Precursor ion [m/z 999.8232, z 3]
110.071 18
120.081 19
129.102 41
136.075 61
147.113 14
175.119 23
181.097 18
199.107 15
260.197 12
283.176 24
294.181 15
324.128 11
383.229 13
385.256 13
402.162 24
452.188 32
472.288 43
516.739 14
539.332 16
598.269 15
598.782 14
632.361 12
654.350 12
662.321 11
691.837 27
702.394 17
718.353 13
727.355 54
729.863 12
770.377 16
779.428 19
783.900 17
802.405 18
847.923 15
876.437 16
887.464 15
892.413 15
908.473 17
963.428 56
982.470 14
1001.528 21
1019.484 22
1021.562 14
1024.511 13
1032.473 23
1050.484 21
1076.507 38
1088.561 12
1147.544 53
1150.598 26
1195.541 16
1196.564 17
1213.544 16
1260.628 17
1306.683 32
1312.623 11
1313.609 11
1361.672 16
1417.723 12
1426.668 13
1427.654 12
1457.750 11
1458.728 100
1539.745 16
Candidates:
- ADHQPLTEASYVNLPTIALC[Carbamidomethyl]N[Deamidated]TDSPLR	95%
PTMs: carbamidomethylation on C20 and deamidation on N21
Formula: C129H205N35O45S
Organism: Mus musculus
Neutral mass: 2996.448 Da
Matched peaks:
110.07,imm(H)
136.08,imm(Y)
175.12,y1
181.10,internal PT-H2O
199.11,internal PT
324.13,b3
383.23,internal PTIA
385.26,y3
452.19,b4
472.29,y4
516.74,b10-H2O²⁺
598.27,b11-H2O²⁺
662.32,b6
729.86,y13²⁺
770.38,b14²⁺
892.41,b8
963.43,y8
1032.47,b10-H2O
1050.48,b10
1076.51,y9
1147.54,y10
1195.54,b11-H2O
1213.54,b11
1260.63,y11
1312.62,b12
1361.67,y12
1426.67,b13
1458.73,y13
1539.75,b14

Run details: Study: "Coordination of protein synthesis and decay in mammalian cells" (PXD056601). Source species: Mus musculus. Digestion: trypsin. Data were collected with HCD fragmentation on Orbitrap Exploris 480.